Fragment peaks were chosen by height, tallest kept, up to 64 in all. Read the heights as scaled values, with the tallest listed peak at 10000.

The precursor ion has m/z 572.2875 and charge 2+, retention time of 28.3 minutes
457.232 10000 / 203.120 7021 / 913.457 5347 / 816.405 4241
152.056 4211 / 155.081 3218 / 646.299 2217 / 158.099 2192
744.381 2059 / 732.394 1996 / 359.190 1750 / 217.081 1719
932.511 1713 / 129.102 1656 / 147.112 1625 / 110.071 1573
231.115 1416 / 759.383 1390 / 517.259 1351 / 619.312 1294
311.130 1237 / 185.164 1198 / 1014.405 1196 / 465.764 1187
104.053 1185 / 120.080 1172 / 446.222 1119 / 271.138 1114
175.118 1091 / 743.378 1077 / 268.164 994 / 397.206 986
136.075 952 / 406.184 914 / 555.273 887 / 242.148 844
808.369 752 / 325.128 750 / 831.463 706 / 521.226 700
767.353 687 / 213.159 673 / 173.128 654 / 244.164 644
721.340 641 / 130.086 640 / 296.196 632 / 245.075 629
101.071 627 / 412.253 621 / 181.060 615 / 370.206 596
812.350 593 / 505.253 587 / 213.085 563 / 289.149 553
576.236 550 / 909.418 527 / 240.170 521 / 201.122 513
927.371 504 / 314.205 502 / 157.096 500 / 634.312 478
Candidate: MVPGIEASPDK, probability 0.99
Modified residues: none; Mass error: -3.2 ppm; Share of listed intensity explained: 52%; Protein: Catalase (LOC116300772, A0A6P8IFP3); Location: 336-346; Precursor neutral mass: 1142.560 Da
Fragment matches:
y9^2: 457.232
a2: 203.120
y9: 913.457
y8: 816.405
internal-PG: 155.081
y6: 646.299
y3: 359.190
y1-H2O: 129.102
y1: 147.112
b2: 231.115
y7: 759.383
y5: 517.259
imm. M: 104.053
y4: 446.222
internal-PGI: 268.164
internal-PGIE: 397.206
internal-PGIEAS: 555.273
y1-NH3: 130.086
internal-PD: 213.085

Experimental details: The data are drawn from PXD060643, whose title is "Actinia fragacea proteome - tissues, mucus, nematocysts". Origin (species): Actinia fragacea. Recorded for this sample: extract: SDT buffer protein extract, trypsin digest. Digestion enzyme: trypsin. The instrument in this experiment was Q Exactive HF; ions were fragmented by HCD.